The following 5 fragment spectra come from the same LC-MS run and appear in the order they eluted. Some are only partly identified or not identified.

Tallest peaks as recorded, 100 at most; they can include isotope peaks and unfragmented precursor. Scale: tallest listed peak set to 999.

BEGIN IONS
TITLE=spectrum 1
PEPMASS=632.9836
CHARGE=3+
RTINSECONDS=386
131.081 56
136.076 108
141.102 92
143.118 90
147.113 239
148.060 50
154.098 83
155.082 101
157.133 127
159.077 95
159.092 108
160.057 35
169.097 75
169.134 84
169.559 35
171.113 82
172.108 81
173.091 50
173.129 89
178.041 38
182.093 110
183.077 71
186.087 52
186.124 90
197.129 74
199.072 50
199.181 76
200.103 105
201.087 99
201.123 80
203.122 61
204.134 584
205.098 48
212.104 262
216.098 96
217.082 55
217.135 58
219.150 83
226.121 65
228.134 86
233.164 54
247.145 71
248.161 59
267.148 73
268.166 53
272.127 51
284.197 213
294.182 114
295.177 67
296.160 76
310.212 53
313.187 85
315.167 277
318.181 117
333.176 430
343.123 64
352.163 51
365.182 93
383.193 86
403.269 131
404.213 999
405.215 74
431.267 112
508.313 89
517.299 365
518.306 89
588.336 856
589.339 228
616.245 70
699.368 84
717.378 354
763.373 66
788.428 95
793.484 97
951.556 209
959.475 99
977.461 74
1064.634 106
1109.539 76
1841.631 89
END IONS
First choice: IGIFFGTDSGNAEAIAE(cam)K
Certainty: 0.50
Alternatives: IGIFFGTDSGNAEAIAEK(cam) - 0.25
Annotated peaks (best match): 131.08 [GT-CO internal]; 143.12 [a(2)]; 147.11 [y(1)]; 159.08 [GT internal]; 171.11 [b(2)]; 173.09 [AE-CO internal]; 183.08 [AE-H2O internal]; 186.09 [NA internal]; 199.07 [TD-H2O internal]; 201.09 [AE internal]; 205.10 [FG internal]; 217.08 [TD internal]; 284.20 [b(3)]; 315.17 [y(2)-H2O]; 318.18 [GIF internal]; 333.18 [y(2)]; 352.16 [FFG internal]; 403.27 [a(4)]; 404.21 [y(3)]; 405.22 [y(3) M+1]; 431.27 [b(4)]; 517.30 [y(4)]; 518.31 [y(4) M+1]; 588.34 [y(5)]; 589.34 [y(5) M+1]; 699.37 [y(6)-H2O]; 717.38 [y(6)]; 959.48 [y(9)]; 977.46 [b(10)-H2O]; 1109.54 [b(11)]

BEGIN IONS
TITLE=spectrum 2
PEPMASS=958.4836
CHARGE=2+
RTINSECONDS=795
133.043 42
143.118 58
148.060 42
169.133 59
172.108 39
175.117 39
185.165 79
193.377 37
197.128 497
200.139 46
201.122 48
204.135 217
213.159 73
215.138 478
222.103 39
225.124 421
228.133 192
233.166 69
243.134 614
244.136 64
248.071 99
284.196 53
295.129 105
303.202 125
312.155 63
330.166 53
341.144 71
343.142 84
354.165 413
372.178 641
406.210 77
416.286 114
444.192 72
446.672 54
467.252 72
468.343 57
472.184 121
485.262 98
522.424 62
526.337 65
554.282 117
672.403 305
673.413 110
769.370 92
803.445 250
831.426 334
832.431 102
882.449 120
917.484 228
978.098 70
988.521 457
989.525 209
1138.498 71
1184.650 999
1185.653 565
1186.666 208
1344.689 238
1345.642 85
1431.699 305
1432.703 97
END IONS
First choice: unassigned

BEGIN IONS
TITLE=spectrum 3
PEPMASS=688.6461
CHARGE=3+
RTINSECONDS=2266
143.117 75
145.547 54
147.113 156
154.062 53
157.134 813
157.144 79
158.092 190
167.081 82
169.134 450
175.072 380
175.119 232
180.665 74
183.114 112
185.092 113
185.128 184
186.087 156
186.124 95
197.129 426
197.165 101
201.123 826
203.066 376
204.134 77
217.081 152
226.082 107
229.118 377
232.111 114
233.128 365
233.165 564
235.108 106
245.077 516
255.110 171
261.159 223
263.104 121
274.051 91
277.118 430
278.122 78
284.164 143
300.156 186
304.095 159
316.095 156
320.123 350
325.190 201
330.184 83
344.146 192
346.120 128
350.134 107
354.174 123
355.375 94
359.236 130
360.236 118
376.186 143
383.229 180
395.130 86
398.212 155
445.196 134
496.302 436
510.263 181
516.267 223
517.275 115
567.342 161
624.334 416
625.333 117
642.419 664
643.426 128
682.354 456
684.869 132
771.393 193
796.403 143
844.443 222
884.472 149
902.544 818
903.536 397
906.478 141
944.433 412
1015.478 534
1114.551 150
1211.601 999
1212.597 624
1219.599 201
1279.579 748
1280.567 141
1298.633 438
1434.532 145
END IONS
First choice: DSMGDFLSPVAFDFHH(cam)GK
Certainty: 0.65
Alternatives: none in contention
Annotated peaks: 147.11 [y(1)]; 175.07 [a(2)]; 186.12 [y(2)-H2O]; 203.07 [b(2)]; 204.13 [y(2)]; 304.10 [MGD internal]; 316.10 [b(3)-H2O]; 320.12 [GDF internal]; 376.19 [DFL internal]; 398.21 [y(3)]; 682.35 [y(5)]; 771.39 [y(13)-NH3^2]; 944.43 [y(7)]; 1015.48 [y(8)]; 1114.55 [y(9)]; 1211.60 [y(10)]; 1212.60 [y(10) M+1]; 1298.63 [y(11)]

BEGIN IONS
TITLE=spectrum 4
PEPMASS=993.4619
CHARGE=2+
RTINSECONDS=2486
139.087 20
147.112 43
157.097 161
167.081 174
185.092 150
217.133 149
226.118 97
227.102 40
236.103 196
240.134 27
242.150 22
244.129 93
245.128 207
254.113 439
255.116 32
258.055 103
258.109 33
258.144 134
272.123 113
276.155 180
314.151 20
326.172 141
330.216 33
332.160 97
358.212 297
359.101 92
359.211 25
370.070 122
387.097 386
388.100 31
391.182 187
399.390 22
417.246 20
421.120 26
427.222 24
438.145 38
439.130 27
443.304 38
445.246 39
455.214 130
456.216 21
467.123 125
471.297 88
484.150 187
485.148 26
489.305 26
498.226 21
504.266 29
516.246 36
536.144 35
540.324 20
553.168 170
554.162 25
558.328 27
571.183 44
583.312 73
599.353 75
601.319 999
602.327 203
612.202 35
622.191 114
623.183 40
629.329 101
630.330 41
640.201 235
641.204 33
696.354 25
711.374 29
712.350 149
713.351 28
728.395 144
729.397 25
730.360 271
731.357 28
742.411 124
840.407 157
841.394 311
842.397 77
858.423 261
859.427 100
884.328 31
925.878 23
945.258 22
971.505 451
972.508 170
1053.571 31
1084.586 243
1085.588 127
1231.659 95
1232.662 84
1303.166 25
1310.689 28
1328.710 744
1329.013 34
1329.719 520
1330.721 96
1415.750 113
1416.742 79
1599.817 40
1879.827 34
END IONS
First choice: C(cam)N(-nh3)EPSSPFLIQEPLDEK
Certainty: 0.75
Alternatives: none in contention
Annotated peaks: 147.11 [y(1)]; 157.10 [PS-CO internal]; 167.08 [PS-H2O internal]; 185.09 [PS internal]; 217.13 [PF-CO internal]; 227.10 [EP internal]; 242.15 [IQ internal]; 245.13 [PF internal]; 254.11 [PSS-H2O internal]; 255.12 [PSS-H2O internal M+1]; 258.06 [b(2)]; 258.11 [QE internal]; 258.14 [y(2)-H2O]; 272.12 [PSS internal]; 276.16 [y(2)]; 314.15 [SPF-H2O internal]; 326.17 [PLD internal]; 332.16 [SPF internal]; 358.21 [PFL internal]; 359.10 [a(3)]; 370.07 [b(3)-NH3]; 387.10 [b(3)]; 388.10 [b(3) M+1]; 391.18 [y(3)]; 445.25 [SPFL internal]; 455.21 [EPLD internal]; 456.22 [EPLD internal M+1]; 467.12 [b(4)-NH3]; 471.30 [PFLI internal]; 484.15 [b(4)]; 485.15 [b(4) M+1]; 504.27 [y(4)]; 516.25 [PSSPF internal]; 553.17 [b(5)-H2O]; 571.18 [b(5)]; 583.31 [y(5)-H2O]; 599.35 [PFLIQ internal]; 601.32 [y(5)]; 602.33 [y(5) M+1]; 629.33 [PSSPFL internal]; 630.33 [PSSPFL internal M+1]; 640.20 [b(6)-H2O]; 641.20 [b(6)-H2O M+1]; 712.35 [y(6)-H2O]; 713.35 [y(6)-H2O M+1]; 728.40 [PFLIQE internal]; 729.40 [PFLIQE internal M+1]; 730.36 [y(6)]; 731.36 [y(6) M+1]; 840.41 [y(7)-H2O]; 841.39 [y(7)-NH3]; 842.40 [y(7)-NH3 M+1]; 858.42 [y(7)]; 859.43 [y(7) M+1]; 884.33 [b(8)-H2O]; 971.51 [y(8)]; 972.51 [y(8) M+1]; 1084.59 [y(9)]; 1085.59 [y(9) M+1]; 1231.66 [y(10)]; 1232.66 [y(10) M+1]; 1310.69 [y(11)-H2O]; 1328.71 [y(11)]; 1329.72 [y(11) M+1]; 1330.72 [y(11) M+2]; 1415.75 [y(12)]; 1416.74 [y(12) M+1]; 1599.82 [y(14)]

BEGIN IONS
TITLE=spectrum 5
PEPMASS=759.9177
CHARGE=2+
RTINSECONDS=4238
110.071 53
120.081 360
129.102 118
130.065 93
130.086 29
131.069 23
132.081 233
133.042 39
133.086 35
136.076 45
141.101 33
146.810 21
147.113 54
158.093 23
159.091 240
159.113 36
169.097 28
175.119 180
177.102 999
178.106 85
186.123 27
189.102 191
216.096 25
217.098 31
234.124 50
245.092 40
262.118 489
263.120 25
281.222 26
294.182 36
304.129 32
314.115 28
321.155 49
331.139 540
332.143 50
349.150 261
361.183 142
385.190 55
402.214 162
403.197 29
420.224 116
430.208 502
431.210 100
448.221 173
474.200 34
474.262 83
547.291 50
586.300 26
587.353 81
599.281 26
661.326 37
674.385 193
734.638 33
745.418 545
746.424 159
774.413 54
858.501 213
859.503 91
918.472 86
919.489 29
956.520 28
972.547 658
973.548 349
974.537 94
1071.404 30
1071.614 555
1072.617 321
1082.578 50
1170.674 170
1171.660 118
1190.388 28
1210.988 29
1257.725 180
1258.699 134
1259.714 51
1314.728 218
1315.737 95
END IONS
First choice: (cam)-FGSVVNIASIIGER
Certainty: 0.85
Alternatives: none in contention
Modifications: carbamidomethylation on the N-terminus
Chemical formula: C67H111N19O21
Theoretical neutral mass: 1517.8202 Da
Mass error: +0.4 ppm
Bonds covered: 12 of 13
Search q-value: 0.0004
Annotated peaks: 120.08 [immonium F]; 158.09 [y(1)-NH3]; 175.12 [y(1)]; 177.10 [a(1)]; 178.11 [a(1) M+1]; 234.12 [a(2)]; 262.12 [b(2)]; 263.12 [b(2) M+1]; 321.16 [a(3)]; 331.14 [b(3)-H2O]; 332.14 [b(3)-H2O M+1]; 349.15 [b(3)]; 361.18 [y(3)]; 420.22 [a(4)]; 430.21 [b(4)-H2O]; 431.21 [b(4)-H2O M+1]; 448.22 [b(4)]; 474.26 [y(4)]; 547.29 [b(5)]; 587.35 [y(5)]; 661.33 [b(6)]; 674.39 [y(6)]; 745.42 [y(7)]; 746.42 [y(7) M+1]; 774.41 [b(7)]; 858.50 [y(8)]; 859.50 [y(8) M+1]; 972.55 [y(9)]; 973.55 [y(9) M+1]; 1071.61 [y(10)]; 1072.62 [y(10) M+1]; 1170.67 [y(11)]; 1257.73 [y(12)]; 1314.73 [y(13)]; 1315.74 [y(13) M+1]

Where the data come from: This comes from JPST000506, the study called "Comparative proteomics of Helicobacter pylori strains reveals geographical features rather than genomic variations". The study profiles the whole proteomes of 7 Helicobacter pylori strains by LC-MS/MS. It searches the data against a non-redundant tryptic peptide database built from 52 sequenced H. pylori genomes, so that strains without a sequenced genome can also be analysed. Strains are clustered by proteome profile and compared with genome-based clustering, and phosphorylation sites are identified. The sample: organism: Helicobacter pylori. Protein digestion was performed with trypsin.